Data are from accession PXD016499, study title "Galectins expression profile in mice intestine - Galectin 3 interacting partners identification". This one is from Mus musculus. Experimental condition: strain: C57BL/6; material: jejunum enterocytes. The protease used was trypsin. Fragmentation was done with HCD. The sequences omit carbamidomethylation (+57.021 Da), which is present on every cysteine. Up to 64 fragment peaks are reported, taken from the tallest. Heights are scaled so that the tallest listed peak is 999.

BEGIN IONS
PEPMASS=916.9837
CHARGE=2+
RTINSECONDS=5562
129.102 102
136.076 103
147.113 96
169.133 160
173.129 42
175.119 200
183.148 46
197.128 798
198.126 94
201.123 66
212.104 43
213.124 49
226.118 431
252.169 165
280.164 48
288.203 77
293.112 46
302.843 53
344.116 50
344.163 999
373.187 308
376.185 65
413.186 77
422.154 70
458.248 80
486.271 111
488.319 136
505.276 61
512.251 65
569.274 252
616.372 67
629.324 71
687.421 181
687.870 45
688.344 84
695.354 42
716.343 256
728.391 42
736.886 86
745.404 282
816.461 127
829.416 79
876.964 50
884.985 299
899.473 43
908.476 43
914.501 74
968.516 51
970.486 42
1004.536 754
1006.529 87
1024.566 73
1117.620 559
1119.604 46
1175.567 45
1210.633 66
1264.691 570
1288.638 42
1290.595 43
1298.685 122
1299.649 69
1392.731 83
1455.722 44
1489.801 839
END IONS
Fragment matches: 175.119 y1+ +R, 288.203 y2+ +L, 488.319 y4+ +SL, 616.372 y5+ +Q, 687.421 y6+ +A, 816.461 y7+ +E, 1004.536 y9+ +ST, 1117.620 y10+ +L, 1264.691 y11+ +F, 1489.801 y13+ +PQ, 745.404 y13++, 197.128 b2+ +(+26)-LG, 344.163 b3+ +M(ox), 569.274 b5+ +PQ, 716.343 b6+ +F, 687.870 y12-H2O++, 736.886 y13-NH3++, 280.164 b3-CH4SO+, 505.276 b5-CH4SO+, 169.133 a2+, 688.344 a6+, 884.985 parent-CH4SO++, 908.476 parent-NH3++, 173.129 LS-CO internal, 201.123 LS internal, 226.118 PQ internal, 373.187 PQF internal, 486.271 PQFL internal
Match: (+26)-LGM(ox)PQFLSTEAQSLLR
How sure: fairly high, 90%
Bond coverage: 11 of 15
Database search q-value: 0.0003
Protein match: Ribosomal protein S6 kinase alpha-1 (Rps6ka1, P18653)
Protein's organism: Mus musculus